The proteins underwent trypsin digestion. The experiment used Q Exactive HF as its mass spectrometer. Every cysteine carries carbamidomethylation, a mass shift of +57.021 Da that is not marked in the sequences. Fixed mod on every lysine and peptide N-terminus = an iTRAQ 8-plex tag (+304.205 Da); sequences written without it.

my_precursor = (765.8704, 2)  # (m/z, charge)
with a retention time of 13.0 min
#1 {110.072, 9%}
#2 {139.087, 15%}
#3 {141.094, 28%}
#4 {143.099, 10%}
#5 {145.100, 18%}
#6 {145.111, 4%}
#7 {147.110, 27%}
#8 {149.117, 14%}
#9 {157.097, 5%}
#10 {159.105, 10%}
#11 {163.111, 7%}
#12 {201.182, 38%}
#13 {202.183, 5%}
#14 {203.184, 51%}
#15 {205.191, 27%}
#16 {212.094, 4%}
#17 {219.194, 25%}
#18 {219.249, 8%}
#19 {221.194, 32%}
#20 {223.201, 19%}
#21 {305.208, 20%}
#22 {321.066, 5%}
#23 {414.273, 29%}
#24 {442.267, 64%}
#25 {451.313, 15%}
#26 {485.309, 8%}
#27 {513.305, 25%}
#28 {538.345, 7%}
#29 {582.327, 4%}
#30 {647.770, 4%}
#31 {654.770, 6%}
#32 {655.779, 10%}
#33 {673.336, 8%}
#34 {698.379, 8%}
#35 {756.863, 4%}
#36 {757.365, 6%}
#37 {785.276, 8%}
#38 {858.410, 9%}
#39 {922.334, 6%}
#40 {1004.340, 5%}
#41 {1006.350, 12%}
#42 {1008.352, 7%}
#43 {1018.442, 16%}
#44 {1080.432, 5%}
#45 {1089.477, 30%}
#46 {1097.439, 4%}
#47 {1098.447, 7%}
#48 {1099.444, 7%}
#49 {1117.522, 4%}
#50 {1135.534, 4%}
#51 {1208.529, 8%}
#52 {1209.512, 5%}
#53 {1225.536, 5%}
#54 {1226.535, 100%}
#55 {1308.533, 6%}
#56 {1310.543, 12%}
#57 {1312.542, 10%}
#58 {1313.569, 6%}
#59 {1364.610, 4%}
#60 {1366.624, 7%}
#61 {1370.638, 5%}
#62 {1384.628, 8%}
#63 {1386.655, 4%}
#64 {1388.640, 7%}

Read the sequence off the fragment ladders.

Precursor at m/z 765.8704 and 2+, hence neutral mass 1529.726 Da.

y ions: C-terminus first, starting mass water plus a proton (19.018):
y1 451.313: +432.295 = K(+304.21)
y2 538.345: +87.032 = S
y3 698.379: +160.034 = C(+57.02)
y4 858.410: +160.031 = C(+57.02)
y5 1018.442: +160.032 = C(+57.02)
y6 1089.477: +71.035 = A
The whole peptide (MH+) lies 441.26 above the last y ion, matching H with the terminal +304.21

Series: b; read from: N-terminus; start: a proton (1.007):
b1 442.267: +441.260 = H with the terminal +304.21
b2 513.305: +71.038 = A
b3 673.336: +160.031 = C(+57.02)
b? 1080.432: +407.096 = a gap (residues unknown)
MH+ less water exceeds the last b ion by 432.29, corresponding to K(+304.21)

The spectrum matches HACCCSK, whose calculated mass is 1529.736 Da.

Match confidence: very strong
Identified fragments:
m/z 451.313: y1
m/z 538.345: y2
m/z 698.379: y3
m/z 858.410: y4
m/z 1018.442: y5
m/z 1089.477: y6
m/z 442.267: b1
m/z 513.305: b2
m/z 673.336: b3
m/z 1080.432: b6
m/z 414.273: a1
m/z 485.309: a2
m/z 756.863: precursor-H2O^2
m/z 757.365: precursor-NH3^2
m/z 110.072: H immonium